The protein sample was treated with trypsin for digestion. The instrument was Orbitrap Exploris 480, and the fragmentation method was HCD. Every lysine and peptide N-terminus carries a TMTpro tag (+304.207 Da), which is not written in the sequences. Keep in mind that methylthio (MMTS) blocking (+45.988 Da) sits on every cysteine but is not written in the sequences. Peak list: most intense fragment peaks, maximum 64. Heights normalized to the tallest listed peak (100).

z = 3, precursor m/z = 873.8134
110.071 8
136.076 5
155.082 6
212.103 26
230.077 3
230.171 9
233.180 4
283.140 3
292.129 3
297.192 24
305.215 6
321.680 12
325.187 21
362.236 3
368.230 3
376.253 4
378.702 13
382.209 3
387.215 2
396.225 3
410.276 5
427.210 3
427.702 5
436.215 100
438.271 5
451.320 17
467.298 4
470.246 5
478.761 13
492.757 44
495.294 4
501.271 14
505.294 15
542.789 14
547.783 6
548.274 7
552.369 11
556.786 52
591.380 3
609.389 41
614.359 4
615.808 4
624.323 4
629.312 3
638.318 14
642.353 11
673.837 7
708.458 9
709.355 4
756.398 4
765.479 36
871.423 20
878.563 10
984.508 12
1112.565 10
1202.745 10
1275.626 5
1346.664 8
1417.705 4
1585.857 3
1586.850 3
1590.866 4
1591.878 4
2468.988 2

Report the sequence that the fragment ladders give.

Precursor m/z = 873.8134, charge = 3+, neutral mass = 2618.418 Da.

Series: y; read from: C-terminus; start: water plus a proton (19.018):
y1 451.320: +432.302 = K(+304.21)
y2 552.369: +101.049 = T
y3 609.389: +57.020 = G
y4 708.458: +99.069 = V
y5 765.479: +57.021 = G
y6 878.563: +113.084 = L/I
y(n) 1202.745: +324.182 = unidentified residues
Going from the last y ion to the whole peptide (MH+): 1416.68 = unidentified residues

The b series goes from the N-terminus, and its starting value is a proton (1.007):
b1 376.253: +375.246 = A with the terminal +304.21
b2 505.294: +129.041 = E
b3 642.353: +137.059 = H
b4 756.398: +114.045 = N
b5 871.423: +115.025 = D
b6 984.508: +113.085 = L/I
b7 1112.565: +128.057 = Q
b8 1275.626: +163.061 = Y
b9 1346.664: +71.038 = A
b10 1417.705: +71.041 = A

From these steps alone: AEHNDLQYAA[324.182]LGVGTK. L is written for L/I.

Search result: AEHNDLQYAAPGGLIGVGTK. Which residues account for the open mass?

Gap 324.182 -> PGGL (324.180)
The whole peptide comes to 2618.431 Da, against 2618.418 measured.

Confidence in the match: 99%
Interpreted peaks: {"imm. H": 110.07, "imm. Y": 136.08, "int PG": 155.08, "int PGG": 212.10, "int ND": 230.08, "int APGG": 283.14, "int QY": 292.13, "cleaved tag": 305.22, "b3^2": 321.68, "int PGGL": 325.19, "b1": 376.25, "b4^2": 378.70, "b5-H2O^2": 427.21, "b5-NH3^2": 427.70, "b5^2": 436.22, "int PGGLI": 438.27, "y1": 451.32, "b6^2": 492.76, "int PGGLIG": 495.29, "b2": 505.29, "b7-H2O^2": 547.78, "b7-NH3^2": 548.27, "y2": 552.37, "b7^2": 556.79, "y3-H2O": 591.38, "y3": 609.39, "a3": 614.36, "b8-H2O^2": 629.31, "b8^2": 638.32, "b3": 642.35, "b9^2": 673.84, "y4": 708.46, "b10^2": 709.36, "b4": 756.40, "y5": 765.48, "b5": 871.42, "y6": 878.56, "b6": 984.51, "b7": 1112.57, "y10": 1202.75, "b8": 1275.63, "b9": 1346.66, "b10": 1417.71}